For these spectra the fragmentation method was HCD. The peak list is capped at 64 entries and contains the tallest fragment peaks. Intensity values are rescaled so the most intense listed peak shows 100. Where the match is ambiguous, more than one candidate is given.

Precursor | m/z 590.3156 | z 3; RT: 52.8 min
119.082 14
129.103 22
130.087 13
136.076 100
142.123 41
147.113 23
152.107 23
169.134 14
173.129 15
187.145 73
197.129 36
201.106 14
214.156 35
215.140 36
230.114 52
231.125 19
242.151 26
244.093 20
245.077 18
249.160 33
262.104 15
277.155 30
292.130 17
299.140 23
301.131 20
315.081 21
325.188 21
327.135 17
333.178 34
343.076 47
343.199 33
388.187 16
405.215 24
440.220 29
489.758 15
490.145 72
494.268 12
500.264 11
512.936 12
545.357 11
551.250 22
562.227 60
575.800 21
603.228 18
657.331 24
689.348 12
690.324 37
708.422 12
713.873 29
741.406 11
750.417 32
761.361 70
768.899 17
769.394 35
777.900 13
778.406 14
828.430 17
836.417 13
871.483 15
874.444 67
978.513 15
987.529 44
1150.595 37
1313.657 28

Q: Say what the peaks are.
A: 136.076 = Imm-Y; 187.145 = a2; 761.361 = y6; 874.444 = y7; 562.227 = y4; 230.114 = internal TQ; 987.529 = y8; 1150.595 = y9; 690.324 = y5; 215.140 = b2; 197.129 = b2-H2O; 214.156 = internal QL-CO; 769.394 = y12-NH3^2; 343.199 = b3; 249.160 = internal LY-CO; 277.155 = internal LY; 713.873 = y11^2; 440.220 = internal LYY; 1313.657 = y10; 242.151 = internal QL; 657.331 = y10^2; 405.215 = internal QLY; 299.140 = internal YY-CO; 325.188 = b3-H2O; 575.800 = y9^2; 244.093 = y2-H2O; 301.131 = internal HY; 245.077 = y2-NH3; 327.135 = internal YY; 828.430 = y13^2; 292.130 = internal YQ; 768.899 = y12-H2O^2; 262.104 = y2; 778.406 = y12^2+i; 777.900 = y12^2; 494.268 = y8^2; 500.264 = internal AKHY

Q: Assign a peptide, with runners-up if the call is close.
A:
- LTQLYYLLAKHYQD, near certain, 99%